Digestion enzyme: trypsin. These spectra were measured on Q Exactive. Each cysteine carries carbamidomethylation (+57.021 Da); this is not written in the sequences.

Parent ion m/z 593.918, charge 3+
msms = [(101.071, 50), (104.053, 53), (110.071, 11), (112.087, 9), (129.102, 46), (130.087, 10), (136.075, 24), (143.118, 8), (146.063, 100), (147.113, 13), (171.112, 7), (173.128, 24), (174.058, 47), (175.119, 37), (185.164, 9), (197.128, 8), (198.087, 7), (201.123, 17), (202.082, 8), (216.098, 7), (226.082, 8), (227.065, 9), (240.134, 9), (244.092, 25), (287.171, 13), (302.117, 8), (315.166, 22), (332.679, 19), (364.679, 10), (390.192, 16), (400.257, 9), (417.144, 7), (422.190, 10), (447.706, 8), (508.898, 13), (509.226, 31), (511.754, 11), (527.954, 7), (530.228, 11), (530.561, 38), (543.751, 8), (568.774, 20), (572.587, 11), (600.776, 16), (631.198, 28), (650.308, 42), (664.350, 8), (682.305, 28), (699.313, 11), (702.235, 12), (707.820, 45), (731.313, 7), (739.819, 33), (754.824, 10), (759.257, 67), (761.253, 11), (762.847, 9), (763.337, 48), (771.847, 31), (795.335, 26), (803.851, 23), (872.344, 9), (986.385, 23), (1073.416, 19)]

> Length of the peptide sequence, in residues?
It has 13 residues.

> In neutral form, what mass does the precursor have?
In daltons, 1778.732, from (m/z − 1.00728) × 3.

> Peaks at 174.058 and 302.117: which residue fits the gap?
Measured gap 128.059 versus residue mass 128.059: a match to glutamine (Q).

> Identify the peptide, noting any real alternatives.
1. (+42.01)-MQDYNKDDM(+15.99)SYRR | almost certain, 99%

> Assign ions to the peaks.
175.119 y1; 364.679 y5++; 422.190 y6++; 543.751 y8++; 600.776 y9++; 682.305 y10++; 739.819 y11++; 803.851 y12++; 174.058 b1; 302.117 b2; 417.144 b3; 664.350 y5-CH4SO; 332.679 y5-CH4SO++; 390.192 y6-CH4SO++; 511.754 y8-CH4SO++; 568.774 y9-CH4SO++; 650.308 y10-CH4SO++; 707.820 y11-CH4SO++; 731.313 y11-NH3++; 771.847 y12-CH4SO++; 795.335 y12-NH3++; 146.063 a1; 572.587 precursor-CH4SO+++; 101.071 immonium Q; 104.053 immonium M; 112.087 immonium R-NH3; 136.075 immonium Y